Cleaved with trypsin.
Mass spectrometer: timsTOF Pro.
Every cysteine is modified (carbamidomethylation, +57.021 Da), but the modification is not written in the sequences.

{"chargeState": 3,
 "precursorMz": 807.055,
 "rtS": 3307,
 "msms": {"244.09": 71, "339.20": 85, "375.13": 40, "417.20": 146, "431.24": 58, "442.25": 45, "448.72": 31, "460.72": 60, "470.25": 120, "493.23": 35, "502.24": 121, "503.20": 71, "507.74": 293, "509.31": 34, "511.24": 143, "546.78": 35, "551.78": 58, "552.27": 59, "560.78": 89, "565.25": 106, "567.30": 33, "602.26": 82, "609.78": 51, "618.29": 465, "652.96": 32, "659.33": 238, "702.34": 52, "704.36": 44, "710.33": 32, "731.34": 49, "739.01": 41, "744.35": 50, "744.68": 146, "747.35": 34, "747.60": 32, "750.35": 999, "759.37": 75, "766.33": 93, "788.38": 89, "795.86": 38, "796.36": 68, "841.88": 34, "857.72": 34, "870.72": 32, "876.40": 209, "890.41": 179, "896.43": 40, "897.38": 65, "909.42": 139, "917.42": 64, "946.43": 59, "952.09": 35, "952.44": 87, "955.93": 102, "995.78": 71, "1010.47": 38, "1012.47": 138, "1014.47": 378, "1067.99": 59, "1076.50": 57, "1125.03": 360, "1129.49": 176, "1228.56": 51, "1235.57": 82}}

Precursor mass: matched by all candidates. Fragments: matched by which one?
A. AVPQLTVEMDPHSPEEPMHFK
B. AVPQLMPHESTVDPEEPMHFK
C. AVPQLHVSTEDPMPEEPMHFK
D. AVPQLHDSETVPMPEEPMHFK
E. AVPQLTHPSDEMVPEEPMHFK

The answer is B. Matched b and y ions by option: 11 for A, 16 for B, 11 for C, 11 for D and 11 for E.

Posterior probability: 0.99
Peak assignments:
ion	m/z
internal-PQL	339.20
y(3)	431.24
internal-PQLM	470.25
y(8)²⁺	507.74
b(5)	509.31
y(9)²⁺	565.25
internal-PQLMP	567.30
y(5)	659.33
internal-PQLMPH	704.36
y(19)³⁺	750.35
y(6)	788.38
y(14)²⁺	841.88
y(15)²⁺	890.41
y(7)	917.42
y(16)²⁺	955.93
y(17)²⁺	1012.47
y(8)	1014.47
y(18)-NH3²⁺	1067.99
y(18)²⁺	1076.50
y(19)²⁺	1125.03
y(9)	1129.49
y(10)	1228.56